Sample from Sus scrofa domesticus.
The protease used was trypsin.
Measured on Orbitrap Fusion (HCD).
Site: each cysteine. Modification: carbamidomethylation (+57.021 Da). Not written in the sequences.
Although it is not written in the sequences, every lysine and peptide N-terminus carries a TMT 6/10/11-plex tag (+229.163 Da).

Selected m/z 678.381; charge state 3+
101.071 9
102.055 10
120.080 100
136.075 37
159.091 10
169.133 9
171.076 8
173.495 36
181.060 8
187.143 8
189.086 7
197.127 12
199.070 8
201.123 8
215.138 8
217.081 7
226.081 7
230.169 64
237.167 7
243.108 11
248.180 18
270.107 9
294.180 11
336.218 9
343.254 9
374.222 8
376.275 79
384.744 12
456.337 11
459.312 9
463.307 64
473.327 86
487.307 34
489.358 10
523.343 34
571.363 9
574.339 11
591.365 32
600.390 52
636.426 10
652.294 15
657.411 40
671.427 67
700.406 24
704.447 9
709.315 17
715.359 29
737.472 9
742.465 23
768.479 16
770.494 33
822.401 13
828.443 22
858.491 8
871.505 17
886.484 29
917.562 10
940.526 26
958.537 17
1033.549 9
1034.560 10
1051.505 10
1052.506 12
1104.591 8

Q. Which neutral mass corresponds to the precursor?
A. In daltons, 2032.121, from (m/z − 1.00728) × 3.

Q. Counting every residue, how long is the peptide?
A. Residue count: 13.

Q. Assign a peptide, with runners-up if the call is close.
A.
1. LLDEWFALDEVPK (very strong, 99%)

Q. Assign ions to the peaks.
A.
imm. E 102.055
imm. F 120.080
imm. W 159.091
intact tag 230.169
y2^2 237.167
b1 343.254
y1 376.275
b2 456.337
y2 473.327
b3 571.363
b4 700.406
a5 858.491
b5 886.484
b6 1033.549
b7 1104.591
Probable second peptide in the scan: SGILAAESIFNQLTSENLQSK, charge 4, m/z 677.88; its peaks: b2 374.222, y2 463.307, b3 487.307, y3 591.365, b4 600.390, b5 671.427, y4 704.447, b6 742.465, b7 871.505, b8 958.537, y7 1034.560